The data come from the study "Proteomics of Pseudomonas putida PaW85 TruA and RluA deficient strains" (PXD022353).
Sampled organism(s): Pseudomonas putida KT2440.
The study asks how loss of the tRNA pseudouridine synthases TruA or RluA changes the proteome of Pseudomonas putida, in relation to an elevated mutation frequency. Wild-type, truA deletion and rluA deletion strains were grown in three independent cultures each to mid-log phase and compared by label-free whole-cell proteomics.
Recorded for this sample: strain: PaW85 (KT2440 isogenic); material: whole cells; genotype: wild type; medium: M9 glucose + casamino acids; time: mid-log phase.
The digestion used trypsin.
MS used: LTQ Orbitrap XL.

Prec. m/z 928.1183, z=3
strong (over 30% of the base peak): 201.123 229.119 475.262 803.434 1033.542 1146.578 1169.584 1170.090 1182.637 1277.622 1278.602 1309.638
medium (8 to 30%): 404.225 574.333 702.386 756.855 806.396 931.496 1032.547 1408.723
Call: VESEGNTTEGEKIVYNTQTQVATAGR
Confidence: near certain, 99%
Runners-up: nothing close
Modified residues: none
Monoisotopic mass: 2781.3417 Da
Precursor mass error: -3.1 ppm
Backbone bonds with an ion: 13 of 25
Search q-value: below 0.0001
Protein's organism: Pseudomonas putida
Residues whose order the peaks leave open: V1-E2, S3-E4, G5-T7, T8-I13, T23-R26
Ions assigned: 404.225 = y4 | 475.262 = y5 | 574.333 = y6 | 702.386 = y7 | 803.434 = y8 | 931.496 = y9 | 1032.547 = y10 | 1146.578 = y11 | 1309.638 = y12 | 1408.723 = y13 | 1033.542 = y19++ | 1169.584 = y22++ | 1277.622 = y24++ | 229.119 = b2 | 201.123 = a2 | 1170.090 = y22++ iso1